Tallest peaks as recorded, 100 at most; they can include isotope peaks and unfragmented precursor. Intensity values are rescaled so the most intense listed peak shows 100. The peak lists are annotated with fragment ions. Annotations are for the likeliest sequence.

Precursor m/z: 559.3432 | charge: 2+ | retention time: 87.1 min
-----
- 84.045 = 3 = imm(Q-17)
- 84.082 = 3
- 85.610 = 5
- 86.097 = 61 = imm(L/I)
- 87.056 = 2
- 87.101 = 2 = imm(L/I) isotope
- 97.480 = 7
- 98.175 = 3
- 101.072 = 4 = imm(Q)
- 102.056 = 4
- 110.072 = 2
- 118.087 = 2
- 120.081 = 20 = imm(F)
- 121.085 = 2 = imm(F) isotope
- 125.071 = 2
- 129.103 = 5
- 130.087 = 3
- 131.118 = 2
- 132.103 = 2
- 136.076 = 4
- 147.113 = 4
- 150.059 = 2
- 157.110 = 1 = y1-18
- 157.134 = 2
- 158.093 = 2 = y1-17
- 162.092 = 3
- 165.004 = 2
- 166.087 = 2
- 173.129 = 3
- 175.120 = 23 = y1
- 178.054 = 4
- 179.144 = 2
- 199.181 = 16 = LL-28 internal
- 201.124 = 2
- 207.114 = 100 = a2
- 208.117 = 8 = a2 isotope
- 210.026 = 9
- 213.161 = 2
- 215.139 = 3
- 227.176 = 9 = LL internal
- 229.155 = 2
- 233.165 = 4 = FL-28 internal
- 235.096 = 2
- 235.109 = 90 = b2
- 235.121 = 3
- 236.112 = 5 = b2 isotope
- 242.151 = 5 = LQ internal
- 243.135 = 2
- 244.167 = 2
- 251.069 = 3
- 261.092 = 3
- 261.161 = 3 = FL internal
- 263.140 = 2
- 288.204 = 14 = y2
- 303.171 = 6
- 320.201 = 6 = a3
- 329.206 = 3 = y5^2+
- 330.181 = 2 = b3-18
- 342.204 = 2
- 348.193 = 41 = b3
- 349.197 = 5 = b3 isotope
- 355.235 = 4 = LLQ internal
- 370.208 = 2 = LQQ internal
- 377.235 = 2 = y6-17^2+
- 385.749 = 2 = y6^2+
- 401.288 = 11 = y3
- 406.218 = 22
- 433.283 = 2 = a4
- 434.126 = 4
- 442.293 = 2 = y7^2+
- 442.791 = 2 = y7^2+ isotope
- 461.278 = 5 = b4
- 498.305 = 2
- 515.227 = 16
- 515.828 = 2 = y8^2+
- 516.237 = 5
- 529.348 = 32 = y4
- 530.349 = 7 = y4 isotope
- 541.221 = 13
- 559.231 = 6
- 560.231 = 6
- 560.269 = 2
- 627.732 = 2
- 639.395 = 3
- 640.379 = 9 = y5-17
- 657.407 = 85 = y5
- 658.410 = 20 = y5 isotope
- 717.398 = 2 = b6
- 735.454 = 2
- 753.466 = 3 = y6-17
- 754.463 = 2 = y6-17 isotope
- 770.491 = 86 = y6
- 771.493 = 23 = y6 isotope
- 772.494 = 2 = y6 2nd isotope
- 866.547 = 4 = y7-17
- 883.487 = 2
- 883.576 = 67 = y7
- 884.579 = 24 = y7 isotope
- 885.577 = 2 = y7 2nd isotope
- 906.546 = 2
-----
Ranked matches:
1. SFLLQQLLR | confident
Modified residues: none
Precursor error: +5.6 ppm
Observed mass: 1116.672 Da

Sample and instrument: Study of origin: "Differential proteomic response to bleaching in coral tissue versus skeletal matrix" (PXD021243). Sample conditions: organism: Montipora capitata; material: skeletal matrix; treatment: non-bleached. Digestion: trypsin. Instrument: Q Exactive; fragmentation: HCD.